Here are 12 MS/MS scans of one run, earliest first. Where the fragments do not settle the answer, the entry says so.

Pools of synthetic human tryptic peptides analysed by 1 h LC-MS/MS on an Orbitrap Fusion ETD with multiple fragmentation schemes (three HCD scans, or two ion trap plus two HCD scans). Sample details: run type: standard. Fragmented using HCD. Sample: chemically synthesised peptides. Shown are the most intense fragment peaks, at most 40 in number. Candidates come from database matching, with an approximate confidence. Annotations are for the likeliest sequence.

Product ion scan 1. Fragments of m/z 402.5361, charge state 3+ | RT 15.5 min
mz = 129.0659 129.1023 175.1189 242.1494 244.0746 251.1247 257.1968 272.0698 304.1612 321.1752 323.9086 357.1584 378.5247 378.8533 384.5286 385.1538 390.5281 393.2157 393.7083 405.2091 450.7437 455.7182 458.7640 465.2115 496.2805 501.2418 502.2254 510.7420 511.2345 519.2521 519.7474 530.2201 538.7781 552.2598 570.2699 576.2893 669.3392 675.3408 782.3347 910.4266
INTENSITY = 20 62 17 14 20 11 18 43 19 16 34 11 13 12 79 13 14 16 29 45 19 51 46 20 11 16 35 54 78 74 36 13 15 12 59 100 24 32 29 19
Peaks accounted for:
- 175.1189: y1 +R
- 304.1612: y2 +E
- 405.2091: y3 +T
- 519.2521: y4 +N
- 675.3408: y6 +GV
- 458.7640: y8^2+ +IK
- 538.7781: y9^2+ +C[+57.0215]
- 501.2418: y4-H2O
- 502.2254: y4-NH3
- 251.1247: y4-H2O^2+
- 393.2157: y7-H2O^2+
- 393.7083: y7-NH3^2+
- 272.0698: b2-H2O
- 385.1538: b3-H2O
- 570.2699: b5-H2O
- 669.3392: b6-H2O
First choice: EC[+57.0215]IKGVNTER (99%)
Mods: carbamidomethylation on C2
Molecular formula: C48H84N16O18S
Cleavages seen: 7 of 9

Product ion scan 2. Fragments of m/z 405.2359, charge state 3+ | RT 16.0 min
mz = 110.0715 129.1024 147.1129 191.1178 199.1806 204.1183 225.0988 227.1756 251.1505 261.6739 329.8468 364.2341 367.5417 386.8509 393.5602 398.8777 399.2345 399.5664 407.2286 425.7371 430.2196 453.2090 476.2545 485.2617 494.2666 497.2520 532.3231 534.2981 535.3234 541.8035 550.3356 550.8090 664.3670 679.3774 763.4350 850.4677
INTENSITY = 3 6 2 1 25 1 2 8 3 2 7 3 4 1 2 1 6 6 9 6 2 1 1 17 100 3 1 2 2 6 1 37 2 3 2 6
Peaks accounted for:
- 147.1129: y1 +K
- 407.2286: y3 +PY
- 204.1183: y3^2+
- 535.3234: y4 +K
- 664.3670: y5 +E
- 763.4350: y6 +V
- 850.4677: y7 +S
- 425.7371: y7^2+
- 494.2666: y8^2+ +H
- 329.8468: y8^3+
- 550.8090: y9^2+ +I
- 367.5417: y9^3+
- 227.1756: b2 +II
- 364.2341: b3 +H
- 550.3356: b5 +SV
- 679.3774: b6 +E
- 534.2981: b9^2+ +KPY
- 129.1024: y1-H2O
- 485.2617: y8-H2O^2+
- 541.8035: y9-H2O^2+
- 532.3231: b5-H2O
- 199.1806: a2
- 399.2345: p-H2O^3+
- 225.0988: internal HS
- 251.1505: internal IH
- 453.2090: internal HSVE
- 110.0715: immonium H
- 399.5664: p-H2O^3+ M+1
First choice: IIHSVEKPYK (99%)
Mods: none
Molecular formula: C57H92N14O15
Cleavages seen: 8 of 9

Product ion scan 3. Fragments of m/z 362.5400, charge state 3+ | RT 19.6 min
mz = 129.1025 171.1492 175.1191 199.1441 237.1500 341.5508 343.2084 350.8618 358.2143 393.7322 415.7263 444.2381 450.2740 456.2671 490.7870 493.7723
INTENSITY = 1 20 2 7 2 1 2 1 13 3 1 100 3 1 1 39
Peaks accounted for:
- 175.1191: y1 +R
- 237.1500: y4^2+ +AAR
- 358.2143: y6^2+ +LE
- 415.7263: y7^2+ +D
- 444.2381: y8^2+ +G
- 493.7723: y9^2+ +V
- 199.1441: b2 +VV
- 456.2671: y4-NH3
- 171.1492: a2
First choice: VVGDLEAARR (99%)
Mods: none
Molecular formula: C45H80N16O15
Cleavages seen: 6 of 9

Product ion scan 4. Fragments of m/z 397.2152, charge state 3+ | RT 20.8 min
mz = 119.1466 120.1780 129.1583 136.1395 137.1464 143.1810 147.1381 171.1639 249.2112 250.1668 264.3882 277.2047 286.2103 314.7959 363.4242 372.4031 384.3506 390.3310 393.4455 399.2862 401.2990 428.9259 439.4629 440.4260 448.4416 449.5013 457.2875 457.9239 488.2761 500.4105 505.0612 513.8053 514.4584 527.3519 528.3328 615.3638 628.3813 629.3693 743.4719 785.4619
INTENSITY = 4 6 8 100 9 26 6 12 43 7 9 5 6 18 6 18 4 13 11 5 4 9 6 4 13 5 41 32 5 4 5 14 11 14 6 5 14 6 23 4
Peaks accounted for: no ion series assigned
First choice: YLGLDTHSRK (60%)

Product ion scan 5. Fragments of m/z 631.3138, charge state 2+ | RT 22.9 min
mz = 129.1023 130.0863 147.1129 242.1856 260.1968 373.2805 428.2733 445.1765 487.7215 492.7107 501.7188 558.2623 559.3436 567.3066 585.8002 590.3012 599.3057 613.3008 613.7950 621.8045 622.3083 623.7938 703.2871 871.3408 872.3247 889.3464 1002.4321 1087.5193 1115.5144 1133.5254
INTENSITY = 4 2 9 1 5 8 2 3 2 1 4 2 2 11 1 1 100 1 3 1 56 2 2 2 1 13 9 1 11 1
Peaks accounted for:
- 147.1129: y1 +K
- 260.1968: y2 +L
- 373.2805: y3 +L
- 559.3436: y5 +AD
- 703.2871: b5
- 889.3464: b7 +AD
- 445.1765: b7^2+
- 1002.4321: b8 +L
- 501.7188: b8^2+
- 1115.5144: b9 +L
- 558.2623: b9^2+
- 129.1023: y1-H2O
- 130.0863: y1-NH3
- 242.1856: y2-H2O
- 871.3408: b7-H2O
- 872.3247: b7-NH3
- 492.7107: b8-H2O^2+
- 1087.5193: a9
- 622.3083: p-H2O^2+
First choice: QREC[+57.0215]EADLLK (90%)
Mods: carbamidomethylation on C4
Molecular formula: C51H88N16O19S
Cleavages seen: 4 of 9

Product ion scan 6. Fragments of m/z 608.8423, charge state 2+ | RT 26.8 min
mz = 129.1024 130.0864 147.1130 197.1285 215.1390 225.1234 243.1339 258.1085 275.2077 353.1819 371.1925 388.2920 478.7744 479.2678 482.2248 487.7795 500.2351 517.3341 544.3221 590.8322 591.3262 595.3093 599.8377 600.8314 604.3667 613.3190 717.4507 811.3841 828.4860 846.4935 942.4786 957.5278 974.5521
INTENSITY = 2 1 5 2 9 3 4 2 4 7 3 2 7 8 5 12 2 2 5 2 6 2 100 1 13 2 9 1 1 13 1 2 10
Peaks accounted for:
- 147.1130: y1 +K
- 275.2077: y2 +K
- 388.2920: y3 +I
- 517.3341: y4 +E
- 604.3667: y5 +S
- 717.4507: y6 +L
- 846.4935: y7 +E
- 974.5521: y8 +Q
- 487.7795: y8^2+
- 544.3221: y9^2+ +L
- 243.1339: b2 +EL
- 371.1925: b3 +Q
- 500.2351: b4 +E
- 613.3190: b5 +L
- 942.4786: b8 +SEI
- 129.1024: y1-H2O
- 130.0864: y1-NH3
- 828.4860: y7-H2O
- 957.5278: y8-NH3
- 478.7744: y8-H2O^2+
- 479.2678: y8-NH3^2+
- 225.1234: b2-H2O
- 353.1819: b3-H2O
- 482.2248: b4-H2O
- 595.3093: b5-H2O
- 811.3841: b7-H2O
- 215.1390: a2
- 599.8377: p-H2O^2+
- 258.1085: internal QE
First choice: ELQELSEIKK (99%)
Mods: none
Molecular formula: C53H93N13O19
Cleavages seen: 9 of 9

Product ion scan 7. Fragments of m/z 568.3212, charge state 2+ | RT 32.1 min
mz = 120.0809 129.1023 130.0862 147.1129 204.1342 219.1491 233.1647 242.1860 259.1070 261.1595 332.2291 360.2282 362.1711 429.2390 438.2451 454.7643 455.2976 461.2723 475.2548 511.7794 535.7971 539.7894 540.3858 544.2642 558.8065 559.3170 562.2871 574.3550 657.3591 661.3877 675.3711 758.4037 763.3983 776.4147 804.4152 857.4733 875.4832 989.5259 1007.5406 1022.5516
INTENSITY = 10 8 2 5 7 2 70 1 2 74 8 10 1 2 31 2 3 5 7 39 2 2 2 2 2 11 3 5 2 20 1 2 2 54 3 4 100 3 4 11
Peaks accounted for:
- 147.1129: y1 +K
- 204.1342: y2 +G
- 332.2291: y3 +K
- 461.2723: y4 +E
- 574.3550: y5 +L
- 661.3877: y6 +S
- 776.4147: y7 +D
- 875.4832: y8 +V
- 438.2451: y8^2+
- 1022.5516: y9 +F
- 511.7794: y9^2+
- 261.1595: b2 +LF
- 360.2282: b3 +V
- 475.2548: b4 +D
- 562.2871: b5 +S
- 675.3711: b6 +L
- 804.4152: b7 +E
- 989.5259: b9 +KG
- 129.1023: y1-H2O
- 130.0862: y1-NH3
- 758.4037: y7-H2O
- 857.4733: y8-H2O
- 429.2390: y8-H2O^2+
- 657.3591: b6-H2O
- 233.1647: a2
- 559.3170: p-H2O^2+
- 362.1711: internal FVD
- 120.0809: immonium F
First choice: LFVDSLEKGK (99%)
Mods: none
Molecular formula: C52H86N12O16
Cleavages seen: 9 of 9

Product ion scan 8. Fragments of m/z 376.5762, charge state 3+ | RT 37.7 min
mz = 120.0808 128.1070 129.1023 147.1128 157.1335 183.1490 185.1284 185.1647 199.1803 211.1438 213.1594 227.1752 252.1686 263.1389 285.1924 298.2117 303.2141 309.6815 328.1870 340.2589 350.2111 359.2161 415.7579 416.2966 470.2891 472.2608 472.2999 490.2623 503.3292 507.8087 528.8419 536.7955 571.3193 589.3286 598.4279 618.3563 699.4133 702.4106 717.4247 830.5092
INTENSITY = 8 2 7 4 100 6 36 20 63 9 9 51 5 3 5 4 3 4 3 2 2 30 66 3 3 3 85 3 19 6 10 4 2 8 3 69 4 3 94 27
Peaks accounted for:
- 147.1128: y1 +K
- 303.2141: y2 +R
- 416.2966: y3 +L
- 503.3292: y4 +S
- 252.1686: y4^2+
- 618.3563: y5 +D
- 309.6815: y5^2+
- 717.4247: y6 +V
- 359.2161: y6^2+
- 830.5092: y7 +L
- 415.7579: y7^2+
- 472.2999: y8^2+ +I
- 528.8419: y9^2+ +L
- 185.1284: b2 +AL
- 298.2117: b3 +I
- 129.1023: y1-H2O
- 699.4133: y6-H2O
- 350.2111: y6-H2O^2+
- 157.1335: a2
- 185.1647: internal LV-CO
- 199.1803: internal LI-CO
- 213.1594: internal LV
- 227.1752: internal LI
- 328.1870: internal LVD
- 340.2589: internal LIL
First choice: ALILVDSLRK (99%)
Mods: none
Molecular formula: C51H94N14O14
Cleavages seen: 9 of 9

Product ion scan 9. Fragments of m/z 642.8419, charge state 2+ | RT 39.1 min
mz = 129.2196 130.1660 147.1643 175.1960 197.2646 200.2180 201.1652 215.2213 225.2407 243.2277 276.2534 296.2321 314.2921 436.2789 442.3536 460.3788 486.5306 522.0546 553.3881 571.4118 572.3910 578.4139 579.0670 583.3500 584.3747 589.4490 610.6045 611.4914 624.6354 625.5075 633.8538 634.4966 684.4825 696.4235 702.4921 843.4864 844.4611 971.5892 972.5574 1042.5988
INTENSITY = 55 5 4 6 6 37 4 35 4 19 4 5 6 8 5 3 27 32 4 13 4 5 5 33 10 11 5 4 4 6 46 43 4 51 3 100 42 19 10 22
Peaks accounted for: no ion series assigned
First choice: EIAKFIFC[+57.0215]TR (60%)

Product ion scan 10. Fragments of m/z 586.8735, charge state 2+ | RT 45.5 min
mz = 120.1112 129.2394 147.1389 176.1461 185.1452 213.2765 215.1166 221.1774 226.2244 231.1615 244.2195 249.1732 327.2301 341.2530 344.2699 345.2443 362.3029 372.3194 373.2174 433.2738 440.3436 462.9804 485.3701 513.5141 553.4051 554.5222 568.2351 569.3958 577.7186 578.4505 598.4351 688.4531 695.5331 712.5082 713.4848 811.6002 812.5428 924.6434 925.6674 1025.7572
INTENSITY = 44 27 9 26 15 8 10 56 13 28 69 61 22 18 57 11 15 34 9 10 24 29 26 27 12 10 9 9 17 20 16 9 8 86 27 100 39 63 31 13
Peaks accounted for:
- 598.4351: y5
First choice: FTIVNLLKPK (60%)

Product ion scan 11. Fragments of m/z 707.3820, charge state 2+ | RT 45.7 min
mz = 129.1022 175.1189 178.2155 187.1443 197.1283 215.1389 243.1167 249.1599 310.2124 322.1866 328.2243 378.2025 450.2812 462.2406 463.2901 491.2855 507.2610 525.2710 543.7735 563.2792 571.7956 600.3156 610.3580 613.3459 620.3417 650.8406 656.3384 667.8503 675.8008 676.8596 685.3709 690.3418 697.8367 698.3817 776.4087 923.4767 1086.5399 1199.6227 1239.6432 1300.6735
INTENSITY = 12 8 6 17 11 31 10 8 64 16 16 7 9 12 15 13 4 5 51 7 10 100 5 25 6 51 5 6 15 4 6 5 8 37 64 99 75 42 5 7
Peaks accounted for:
- 175.1189: y1 +R
- 322.1866: y2 +F
- 450.2812: y3 +K
- 613.3459: y4 +Y
- 776.4087: y5 +Y
- 923.4767: y6 +F
- 462.2406: y6^2+
- 1086.5399: y7 +Y
- 543.7735: y7^2+
- 1199.6227: y8 +L
- 600.3156: y8^2+
- 1300.6735: y9 +T
- 650.8406: y9^2+
- 215.1389: b2 +LT
- 328.2243: b3 +L
- 491.2855: b4 +Y
- 1239.6432: b9
- 197.1283: b2-H2O
- 310.2124: b3-H2O
- 620.3417: b5-H2O
- 187.1443: a2
- 463.2901: a4
- 698.3817: p-H2O^2+
- 378.2025: internal TLY
- 525.2710: internal TLYF
First choice: LTLYFYYKFR (99%)
Mods: none
Molecular formula: C73H100N14O15
Cleavages seen: 9 of 9

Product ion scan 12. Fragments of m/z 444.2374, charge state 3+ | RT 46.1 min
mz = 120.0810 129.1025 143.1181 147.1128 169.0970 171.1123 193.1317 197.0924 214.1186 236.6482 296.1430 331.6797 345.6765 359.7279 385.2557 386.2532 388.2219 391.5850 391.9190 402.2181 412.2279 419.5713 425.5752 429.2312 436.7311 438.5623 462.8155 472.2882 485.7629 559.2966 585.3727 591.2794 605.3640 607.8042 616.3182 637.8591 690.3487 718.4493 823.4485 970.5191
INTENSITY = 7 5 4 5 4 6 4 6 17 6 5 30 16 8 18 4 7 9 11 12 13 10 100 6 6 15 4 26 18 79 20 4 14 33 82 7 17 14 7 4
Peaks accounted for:
- 147.1128: y1 +K
- 823.4485: y6
- 412.2279: y6^2+
- 970.5191: y7 +F
- 485.7629: y7^2+
- 559.2966: y8^2+ +F
- 616.3182: y9^2+ +N
- 214.1186: b2 +VN
- 129.1025: y1-H2O
- 607.8042: y9-NH3^2+
- 197.0924: b2-NH3
- 438.5623: p-NH3^3+
- 120.0810: immonium F
First choice: VNFFFERIMK (99%)
Mods: none
Molecular formula: C64H95N15O14S
Cleavages seen: 5 of 9